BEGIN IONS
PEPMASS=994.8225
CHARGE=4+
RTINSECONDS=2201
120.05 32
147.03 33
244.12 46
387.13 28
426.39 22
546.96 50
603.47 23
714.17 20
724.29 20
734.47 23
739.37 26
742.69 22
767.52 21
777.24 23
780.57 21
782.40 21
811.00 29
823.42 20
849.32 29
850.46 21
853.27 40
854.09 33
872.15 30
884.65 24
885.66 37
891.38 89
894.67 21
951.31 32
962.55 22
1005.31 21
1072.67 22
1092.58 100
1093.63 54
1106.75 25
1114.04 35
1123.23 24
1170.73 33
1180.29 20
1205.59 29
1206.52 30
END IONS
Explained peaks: y1 +K (147.03), y2 +P (244.12), y10 (1092.58), y10++ (546.96), y11 +L (1205.59), y11++ (603.47), b15++ (894.67), b16++ +L (951.31), b19++ +SGV (1072.67), b20++ +T (1123.23), b23+++ +IAQ (853.27), b24+++ +G (872.15), b25+++ +G (891.38), b20-H2O++ (1114.04), b21-H2O++ (1170.73), y10 M+1 (1093.63)
Suggested sequence: HLQLAIRNDEELNKLLSGVTIAQGGVLPNIQAVLLPK as its M+1 isotope
ID confidence: possible, 50%
Alternative assignments: HLQLAIRNDEELN[Deamidated]KLLSGVTIAQGGVLPNIQAVLLPK [unlikely, 10%]; HLQLAIRN[Deamidated]DEELNKLLSGVTIAQGGVLPNIQAVLLPK [unlikely, 10%]; HLQLAIRNDEELNKLLSGVTIAQGGVLPN[Deamidated]IQAVLLPK [unlikely, 5%]
Observed mass: 3975.261 Da (M+1 peak)

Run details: Organisms in this study: Drosophila melanogaster and Homo sapiens. Conditions of this sample: strain: S2. The digestion used trypsin. The instrument was Orbitrap Fusion. The fragment scans are low resolution (about ±0.5 m/z).